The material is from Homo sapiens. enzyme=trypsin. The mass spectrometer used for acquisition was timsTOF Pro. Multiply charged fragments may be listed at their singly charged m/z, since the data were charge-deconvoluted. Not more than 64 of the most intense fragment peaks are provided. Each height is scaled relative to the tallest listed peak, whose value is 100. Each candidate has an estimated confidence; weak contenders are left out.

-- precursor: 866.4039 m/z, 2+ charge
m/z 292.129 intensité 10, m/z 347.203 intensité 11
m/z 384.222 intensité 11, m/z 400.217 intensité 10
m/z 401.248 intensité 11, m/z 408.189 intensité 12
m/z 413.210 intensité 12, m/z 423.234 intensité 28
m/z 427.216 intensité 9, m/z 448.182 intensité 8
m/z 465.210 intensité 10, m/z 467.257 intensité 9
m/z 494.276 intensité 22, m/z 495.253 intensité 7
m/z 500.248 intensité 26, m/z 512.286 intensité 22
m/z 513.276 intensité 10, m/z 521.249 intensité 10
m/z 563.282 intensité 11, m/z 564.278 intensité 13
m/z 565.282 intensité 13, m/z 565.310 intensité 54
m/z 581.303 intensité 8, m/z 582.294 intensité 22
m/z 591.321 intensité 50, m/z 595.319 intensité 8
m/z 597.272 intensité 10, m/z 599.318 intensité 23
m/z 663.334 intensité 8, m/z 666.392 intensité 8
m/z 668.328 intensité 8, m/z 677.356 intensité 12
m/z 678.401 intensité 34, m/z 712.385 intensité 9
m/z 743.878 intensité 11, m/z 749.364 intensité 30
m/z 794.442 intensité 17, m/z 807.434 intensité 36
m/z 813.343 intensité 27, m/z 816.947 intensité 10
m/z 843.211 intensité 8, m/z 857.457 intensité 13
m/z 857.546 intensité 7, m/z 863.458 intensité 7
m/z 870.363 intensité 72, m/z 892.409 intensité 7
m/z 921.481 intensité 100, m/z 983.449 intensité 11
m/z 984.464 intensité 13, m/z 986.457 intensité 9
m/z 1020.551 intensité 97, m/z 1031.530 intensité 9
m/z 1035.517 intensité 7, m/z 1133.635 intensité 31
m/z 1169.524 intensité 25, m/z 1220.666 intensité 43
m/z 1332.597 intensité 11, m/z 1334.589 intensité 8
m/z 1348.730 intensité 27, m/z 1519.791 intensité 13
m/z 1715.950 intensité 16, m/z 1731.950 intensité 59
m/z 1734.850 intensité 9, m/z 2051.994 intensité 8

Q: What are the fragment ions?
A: 423.234 is y4; 494.276 is y5 +A; 591.321 is y6 +P; 813.343 is y7 +C(+119.00); 870.363 is y8 +G; 983.449 is y9 +L; 1169.524 is y10 +W; 1332.597 is y11 +Y; 400.217 is b4; 563.282 is b5 +Y; 749.364 is b6 +W

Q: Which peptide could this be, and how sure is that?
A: SIAQYWLGC(+119.00)PAPGHL
Certainty: 0.90
Also possible: nothing close

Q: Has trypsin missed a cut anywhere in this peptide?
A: No.

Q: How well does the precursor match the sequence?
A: Error +1.4 ppm vs. calculated m/z 866.4027.

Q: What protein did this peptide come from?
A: Vitronectin (VTN, P04004), residues 464 to 478.

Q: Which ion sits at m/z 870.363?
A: Ion: y8. m/z: 870.363. Corresponds to the last 8 residues (GCPAPGHL), charge 1+.